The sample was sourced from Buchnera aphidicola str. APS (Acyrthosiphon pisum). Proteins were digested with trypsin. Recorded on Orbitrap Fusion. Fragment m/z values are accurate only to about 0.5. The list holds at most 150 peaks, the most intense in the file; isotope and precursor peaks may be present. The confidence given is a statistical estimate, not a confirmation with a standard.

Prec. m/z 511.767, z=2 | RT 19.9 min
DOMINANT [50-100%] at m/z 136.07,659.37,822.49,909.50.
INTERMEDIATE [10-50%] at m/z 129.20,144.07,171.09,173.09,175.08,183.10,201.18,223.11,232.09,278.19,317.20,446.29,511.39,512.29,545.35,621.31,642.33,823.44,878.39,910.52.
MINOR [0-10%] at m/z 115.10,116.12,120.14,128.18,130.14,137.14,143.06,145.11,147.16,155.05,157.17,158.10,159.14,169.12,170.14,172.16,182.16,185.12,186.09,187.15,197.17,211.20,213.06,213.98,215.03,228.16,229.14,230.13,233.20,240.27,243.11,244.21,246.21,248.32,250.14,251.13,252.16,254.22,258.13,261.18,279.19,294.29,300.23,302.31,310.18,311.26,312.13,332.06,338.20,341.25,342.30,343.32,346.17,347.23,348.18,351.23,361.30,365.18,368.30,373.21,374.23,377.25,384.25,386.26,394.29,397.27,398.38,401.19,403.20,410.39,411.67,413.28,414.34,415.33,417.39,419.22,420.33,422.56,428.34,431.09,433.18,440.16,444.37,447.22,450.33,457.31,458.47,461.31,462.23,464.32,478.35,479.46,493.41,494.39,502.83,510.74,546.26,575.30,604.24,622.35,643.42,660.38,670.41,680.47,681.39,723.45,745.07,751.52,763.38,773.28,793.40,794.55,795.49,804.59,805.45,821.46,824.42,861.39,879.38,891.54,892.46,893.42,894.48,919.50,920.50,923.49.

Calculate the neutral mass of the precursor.
1021.519 Da, the result of (m/z minus 1.00728) times 2.

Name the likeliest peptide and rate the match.
* ISYNVEAAR, probability 99%

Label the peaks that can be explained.
136.07 -> imm(Y); 173.09 -> a2; 175.08 -> y1; 183.10 -> b2-H2O; 201.18 -> b2; 246.21 -> y2; 317.20 -> y3; 446.29 -> y4; 447.22 -> y4+i; 461.31 -> b4-NH3; 478.35 -> b4; 502.83 -> parent-H2O^2; 545.35 -> y5; 546.26 -> y5+i; 642.33 -> y6-NH3; 643.42 -> y6-NH3+i; 659.37 -> y6; 660.38 -> y6+i; 822.49 -> y7; 823.44 -> y7+i; 892.46 -> y8-NH3; 893.42 -> y8-NH3+i; 909.50 -> y8; 910.52 -> y8+i